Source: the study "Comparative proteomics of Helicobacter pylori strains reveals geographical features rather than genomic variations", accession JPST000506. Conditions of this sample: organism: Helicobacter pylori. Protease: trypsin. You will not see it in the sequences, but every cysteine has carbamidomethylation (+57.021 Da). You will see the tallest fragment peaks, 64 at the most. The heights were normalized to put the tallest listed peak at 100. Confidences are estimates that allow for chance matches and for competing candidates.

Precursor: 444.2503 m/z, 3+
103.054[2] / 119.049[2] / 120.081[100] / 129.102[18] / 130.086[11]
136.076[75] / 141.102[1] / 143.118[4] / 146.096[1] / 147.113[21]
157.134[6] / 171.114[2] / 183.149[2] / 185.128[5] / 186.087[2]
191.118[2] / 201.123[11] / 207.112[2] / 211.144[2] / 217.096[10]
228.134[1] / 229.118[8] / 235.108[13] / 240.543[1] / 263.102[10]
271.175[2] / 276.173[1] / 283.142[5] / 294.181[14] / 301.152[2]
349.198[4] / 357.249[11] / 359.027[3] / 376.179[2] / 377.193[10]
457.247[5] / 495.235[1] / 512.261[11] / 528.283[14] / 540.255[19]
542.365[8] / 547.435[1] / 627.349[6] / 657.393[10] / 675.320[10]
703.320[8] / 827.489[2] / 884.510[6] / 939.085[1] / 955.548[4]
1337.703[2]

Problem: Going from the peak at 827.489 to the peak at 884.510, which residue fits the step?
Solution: The gap equals 57.021 and corresponds to glycine (G), which has a residue mass of 57.021.

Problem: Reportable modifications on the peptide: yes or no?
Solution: No modifications to list.

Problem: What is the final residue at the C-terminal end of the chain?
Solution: It is lysine (K).

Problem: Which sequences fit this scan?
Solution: FDLAGGLDGKPIK
Probability correct: 99%
Runners-up: n/a

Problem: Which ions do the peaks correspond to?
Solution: 120.081 (imm. F); 129.102 (y1-H2O+); 130.086 (y1-NH3+); 143.118 (GL-CO internal); 147.113 (y1+); 157.134 (LA-CO internal); 171.114 (GL internal); 183.149 (PI-CO internal); 185.128 (LA internal); 186.087 (AGG internal); 201.123 (DL-CO internal); 211.144 (PI internal); 228.134 (GGL internal); 229.118 (DL internal); 235.108 (a2+); 263.102 (b2+); 301.152 (DGK internal); 357.249 (y3+); 376.179 (b3+); 542.365 (y5+); 657.393 (y6+); 827.489 (y8+); 884.510 (y9+); 955.548 (y10+)
Likely co-fragmented peptide: RGYYYVAYFK (3+), giving 294.181 (y2+); 377.193 (b3+); 457.247 (y3+); 528.283 (y4+); 540.255 (b4+); 627.349 (y5+); 703.320 (b5+)